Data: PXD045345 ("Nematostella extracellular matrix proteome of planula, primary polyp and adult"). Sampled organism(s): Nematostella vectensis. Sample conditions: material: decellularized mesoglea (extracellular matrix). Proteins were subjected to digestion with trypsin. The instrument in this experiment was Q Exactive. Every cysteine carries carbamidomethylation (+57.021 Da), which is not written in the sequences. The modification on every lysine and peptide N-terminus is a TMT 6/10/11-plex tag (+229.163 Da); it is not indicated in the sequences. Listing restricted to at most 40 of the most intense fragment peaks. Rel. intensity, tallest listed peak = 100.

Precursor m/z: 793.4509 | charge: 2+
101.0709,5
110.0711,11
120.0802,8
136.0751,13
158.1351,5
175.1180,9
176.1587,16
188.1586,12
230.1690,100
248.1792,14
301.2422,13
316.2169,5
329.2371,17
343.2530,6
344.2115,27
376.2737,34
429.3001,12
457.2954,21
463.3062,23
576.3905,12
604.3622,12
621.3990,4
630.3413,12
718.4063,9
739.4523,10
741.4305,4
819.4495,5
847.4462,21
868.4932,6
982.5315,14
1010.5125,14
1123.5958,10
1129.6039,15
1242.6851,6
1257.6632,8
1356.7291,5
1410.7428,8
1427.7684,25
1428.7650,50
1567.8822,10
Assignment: NLFNEYLSK (confident, 99%)
Modified residues: only the fixed ones; Formula: C68[13C]8H118N14[15N]2O20; Calculated mass: 1584.8917 Da; Backbone bonds with an ion: 8 of 8; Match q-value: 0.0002; Species: Nematostella vectensis; Precursor neutral mass: 1584.887 Da; Order not shown by the fragments: none
What each peak is:
376.27,y1
463.31,y2
576.39,y3
739.45,y4
868.49,y5
982.53,y6
1129.60,y7
1242.69,y8
344.21,b1
457.30,b2
604.36,b3
718.41,b4
847.45,b5
1010.51,b6
1123.60,b7
316.22,a1
429.30,a2
819.45,a5
120.08,imm. F
136.08,imm. Y
230.17,whole tag